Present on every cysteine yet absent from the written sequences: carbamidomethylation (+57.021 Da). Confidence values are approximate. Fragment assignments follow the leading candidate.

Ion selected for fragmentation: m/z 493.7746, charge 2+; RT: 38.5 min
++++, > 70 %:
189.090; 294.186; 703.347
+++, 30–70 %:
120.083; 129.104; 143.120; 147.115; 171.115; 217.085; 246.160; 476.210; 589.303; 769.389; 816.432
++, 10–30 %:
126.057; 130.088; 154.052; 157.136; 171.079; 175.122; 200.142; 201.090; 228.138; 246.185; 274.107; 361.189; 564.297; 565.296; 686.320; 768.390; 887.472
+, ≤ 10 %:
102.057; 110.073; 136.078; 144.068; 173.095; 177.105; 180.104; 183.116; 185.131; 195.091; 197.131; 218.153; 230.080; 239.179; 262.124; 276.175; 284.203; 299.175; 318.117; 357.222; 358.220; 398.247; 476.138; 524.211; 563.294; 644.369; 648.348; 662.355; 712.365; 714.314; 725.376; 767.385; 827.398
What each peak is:
175.12 y1 +R
246.16 y2 +A
361.19 y3 +D
589.30 y5 +ID
703.35 y6 +N
816.43 y7 +I
887.47 y8 +A
171.12 b2 +VA
284.20 b3 +I
398.25 b4 +N
686.32 y6-NH3
143.12 a2
299.18 AIN internal
Ranking:
1. VAINIDDAR (99%)
PTMs: none
Chemical formula: C41H71N13O15
Mass error: +15.6 ppm
Matched intensity: 35%

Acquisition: Conditions of this sample: material: bacterial cells; medium: meat simulation medium; time: exponential growth phase. enzyme=trypsin. These are HCD spectra acquired on Q Exactive HF-X.